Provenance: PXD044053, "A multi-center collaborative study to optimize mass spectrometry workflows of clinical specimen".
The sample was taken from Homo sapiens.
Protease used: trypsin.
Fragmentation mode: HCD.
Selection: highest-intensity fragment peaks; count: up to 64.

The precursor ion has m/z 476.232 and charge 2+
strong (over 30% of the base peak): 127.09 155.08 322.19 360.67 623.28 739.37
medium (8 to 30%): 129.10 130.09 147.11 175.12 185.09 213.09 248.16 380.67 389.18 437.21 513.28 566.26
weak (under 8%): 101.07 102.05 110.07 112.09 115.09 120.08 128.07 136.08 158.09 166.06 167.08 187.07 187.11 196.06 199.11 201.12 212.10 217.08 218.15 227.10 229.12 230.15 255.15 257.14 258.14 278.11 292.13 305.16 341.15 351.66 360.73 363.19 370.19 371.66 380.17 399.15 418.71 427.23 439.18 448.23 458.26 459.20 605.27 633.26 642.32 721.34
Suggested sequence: DPPEPGSPR
Reliability: very strong, 98%
PTMs: none
Calculated monoisotopic mass: 950.4458 Da
Explained intensity: 20%
Bond coverage: 5 of 8
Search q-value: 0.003
Source protein: Macrophage colony-stimulating factor 1 (CSF1, P09603)
Residues: 396-404
Observed mass: 950.449 Da
Residues whose order the peaks leave open: P5-P8
Marked peaks: Imm-E (102.05), Imm-R-NH3 (112.09), y1-NH3 (158.09), y1 (175.12), a2 (185.09), b2 (213.09), y2-NH3 (255.15), y5 2+ (257.14), b3-H2O (292.13), y7 2+ (370.19), y8 2+ (418.71), b4 (439.18), y5 (513.28), y6 (642.32), y7 (739.37)